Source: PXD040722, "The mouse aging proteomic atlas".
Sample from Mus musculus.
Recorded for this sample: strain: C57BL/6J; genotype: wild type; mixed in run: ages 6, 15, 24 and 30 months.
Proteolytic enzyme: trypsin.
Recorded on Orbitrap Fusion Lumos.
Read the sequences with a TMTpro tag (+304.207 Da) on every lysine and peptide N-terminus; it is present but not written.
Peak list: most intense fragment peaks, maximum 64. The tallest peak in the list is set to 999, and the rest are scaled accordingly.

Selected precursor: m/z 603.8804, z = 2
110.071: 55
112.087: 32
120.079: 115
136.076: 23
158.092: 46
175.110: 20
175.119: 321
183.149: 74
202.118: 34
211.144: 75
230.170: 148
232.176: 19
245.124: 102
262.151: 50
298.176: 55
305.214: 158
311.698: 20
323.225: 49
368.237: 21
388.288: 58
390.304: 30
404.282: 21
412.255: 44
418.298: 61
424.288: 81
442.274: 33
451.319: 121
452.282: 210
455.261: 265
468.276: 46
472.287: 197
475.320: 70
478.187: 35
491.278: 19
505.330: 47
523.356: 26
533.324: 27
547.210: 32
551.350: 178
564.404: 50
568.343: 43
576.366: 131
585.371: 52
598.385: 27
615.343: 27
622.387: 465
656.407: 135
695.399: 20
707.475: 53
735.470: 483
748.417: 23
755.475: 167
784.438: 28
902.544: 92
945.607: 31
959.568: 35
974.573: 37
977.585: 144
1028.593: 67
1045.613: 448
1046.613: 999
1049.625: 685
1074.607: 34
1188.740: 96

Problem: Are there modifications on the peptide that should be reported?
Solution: No.

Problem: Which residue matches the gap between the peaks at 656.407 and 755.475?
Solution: A gap of 99.068 fits valine (V), residue mass 99.068.

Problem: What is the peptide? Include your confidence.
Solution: FVALPLSR - secure

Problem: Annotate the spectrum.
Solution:
112.087: immonium R-NH3
120.079: immonium F
158.092: y1-NH3
175.119: y1
183.149: int(LP-CO)
211.144: int(LP)
245.124: y2-NH3
262.151: y2
298.176: int(PLS)
305.214: whole tag
424.288: a1
452.282: b1
455.261: y4-NH3
472.287: y4
523.356: a2
551.350: b2
568.343: y5-NH3
585.371: y5
622.387: b3
656.407: y6
707.475: a4
735.470: b4
755.475: y7
945.607: b6

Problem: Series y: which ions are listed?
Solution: y1, y2, y4, y5, y6 and y7.

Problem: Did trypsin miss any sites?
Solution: None present.

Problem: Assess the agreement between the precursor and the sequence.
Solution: The calculated m/z is 603.8801, so the error is +0.5 ppm.